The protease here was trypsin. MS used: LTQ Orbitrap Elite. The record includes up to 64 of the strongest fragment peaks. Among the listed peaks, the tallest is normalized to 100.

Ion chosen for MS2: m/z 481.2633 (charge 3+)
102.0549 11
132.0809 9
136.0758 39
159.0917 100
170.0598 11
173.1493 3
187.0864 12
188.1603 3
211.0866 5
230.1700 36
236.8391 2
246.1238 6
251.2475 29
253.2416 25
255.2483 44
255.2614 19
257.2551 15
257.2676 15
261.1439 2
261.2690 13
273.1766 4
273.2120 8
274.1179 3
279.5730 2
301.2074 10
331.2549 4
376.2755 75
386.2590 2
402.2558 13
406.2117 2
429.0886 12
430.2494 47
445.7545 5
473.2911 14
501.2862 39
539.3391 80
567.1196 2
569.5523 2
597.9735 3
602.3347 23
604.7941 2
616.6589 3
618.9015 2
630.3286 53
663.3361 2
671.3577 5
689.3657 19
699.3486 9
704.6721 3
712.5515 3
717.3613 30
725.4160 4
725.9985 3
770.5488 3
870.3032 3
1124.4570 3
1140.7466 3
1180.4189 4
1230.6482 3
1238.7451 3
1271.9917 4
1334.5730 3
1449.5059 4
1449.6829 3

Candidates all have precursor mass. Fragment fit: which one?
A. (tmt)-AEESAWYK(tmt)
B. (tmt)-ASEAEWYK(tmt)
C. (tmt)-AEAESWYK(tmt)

It is C, (tmt)-AEAESWYK(tmt). The counts of b and y ions that match are 6 for A, 5 for B and 8 for C.

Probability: 0.99
Marked peaks:
376.28  y_1 +K(tmt)
539.34  y_2 +Y
725.42  y_3 +W
301.21  b_1 +(tmt)-A
430.25  b_2 +E
501.29  b_3 +A
630.33  b_4 +E
717.36  b_5 +S
699.35  b_5-H2O
273.21  a_1
402.26  a_2
473.29  a_3
602.33  a_4
689.37  a_5
246.12  int. SW-CO
274.12  int. SW
102.05  immonium E
136.08  immonium Y
159.09  immonium W
230.17  cleaved tag